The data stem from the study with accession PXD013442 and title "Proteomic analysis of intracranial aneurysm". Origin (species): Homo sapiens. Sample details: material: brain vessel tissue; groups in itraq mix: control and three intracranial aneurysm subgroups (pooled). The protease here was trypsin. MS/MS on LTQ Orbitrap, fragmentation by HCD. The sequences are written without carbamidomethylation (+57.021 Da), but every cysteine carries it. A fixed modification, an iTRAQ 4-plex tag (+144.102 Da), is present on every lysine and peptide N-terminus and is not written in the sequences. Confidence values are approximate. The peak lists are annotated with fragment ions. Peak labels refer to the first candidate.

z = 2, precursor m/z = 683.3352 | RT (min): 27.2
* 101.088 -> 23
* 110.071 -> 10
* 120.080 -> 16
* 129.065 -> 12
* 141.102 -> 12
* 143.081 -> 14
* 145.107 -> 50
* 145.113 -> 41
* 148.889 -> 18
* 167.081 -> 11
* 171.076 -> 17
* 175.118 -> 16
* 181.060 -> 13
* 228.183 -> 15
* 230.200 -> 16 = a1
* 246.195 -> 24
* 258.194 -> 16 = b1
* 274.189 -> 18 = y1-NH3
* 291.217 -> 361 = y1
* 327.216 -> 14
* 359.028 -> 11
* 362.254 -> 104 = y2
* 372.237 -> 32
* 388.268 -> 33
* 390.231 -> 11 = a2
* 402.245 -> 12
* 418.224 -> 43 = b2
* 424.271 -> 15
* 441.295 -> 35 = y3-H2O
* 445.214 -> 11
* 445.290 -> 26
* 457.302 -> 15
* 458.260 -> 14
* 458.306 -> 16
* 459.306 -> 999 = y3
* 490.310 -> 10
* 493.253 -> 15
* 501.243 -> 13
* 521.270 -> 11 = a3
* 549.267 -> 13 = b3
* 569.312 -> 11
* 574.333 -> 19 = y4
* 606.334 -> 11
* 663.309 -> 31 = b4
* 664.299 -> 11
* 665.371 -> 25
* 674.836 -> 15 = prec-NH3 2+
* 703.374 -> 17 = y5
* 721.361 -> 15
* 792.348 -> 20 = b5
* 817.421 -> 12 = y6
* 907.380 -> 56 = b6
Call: ICMNEDPAK
Certainty: near certain
Modified residues: only the fixed ones; Molecular formula: C51[13C]6H96N14[15N]2O18S2; Precursor mass error: -8.3 ppm; Intensity explained: 75%; Bond coverage: 8 of 8; Protein: Scaffold protein ILK (ILK, Q13418); Residues: 427-435; Protein's organism: Homo sapiens; Neutral mass: 1364.656 Da; Order not fixed by the main ion series: none